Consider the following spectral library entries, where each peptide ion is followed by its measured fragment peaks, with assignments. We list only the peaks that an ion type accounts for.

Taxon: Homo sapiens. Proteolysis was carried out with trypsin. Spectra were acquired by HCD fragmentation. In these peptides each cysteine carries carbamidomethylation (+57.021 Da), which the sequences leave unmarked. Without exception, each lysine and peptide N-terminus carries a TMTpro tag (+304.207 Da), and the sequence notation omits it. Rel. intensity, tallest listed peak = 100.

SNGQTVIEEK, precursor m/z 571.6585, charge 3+
305.215 26 tag ion
392.247 26 b1
451.320 100 y1
506.290 28 b2
562.354 13 y2-18
580.363 44 y2
691.364 58 b4
709.408 49 y3
774.405 57 b5-18
822.490 33 y4
Est. probability: 99%

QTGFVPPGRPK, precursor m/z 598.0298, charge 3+
120.081 27 Imm-F
305.215 25 tag ion
405.281 7 a1
408.235 8 internal PPGR
433.273 23 b1
451.321 39 y1
469.792 13 y6-17^2
478.304 25 y6^2
548.373 36 y2
591.342 25 b3
680.403 6 y10^2
680.905 7 y10^2 iso1
710.417 17 a4
738.410 49 b4
809.480 12 a5
837.478 35 b5
841.520 9 y5-17
858.547 15 y5
938.575 19 y6-17
955.600 100 y6
1054.670 16 y7
1258.754 17 y9
1359.805 26 y10
Est. probability: 99%